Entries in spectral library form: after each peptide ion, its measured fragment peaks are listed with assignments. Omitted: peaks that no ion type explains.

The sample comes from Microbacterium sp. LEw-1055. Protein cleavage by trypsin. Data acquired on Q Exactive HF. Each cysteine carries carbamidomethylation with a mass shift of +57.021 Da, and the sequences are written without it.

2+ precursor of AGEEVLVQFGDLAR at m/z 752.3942
129.065 36 b2+
175.119 58 y1+
258.108 48 b3+
359.239 57 y3+
387.151 37 b4+
806.423 100 y7+
905.493 40 y8+
1018.560 69 y9+
Reliability: 99%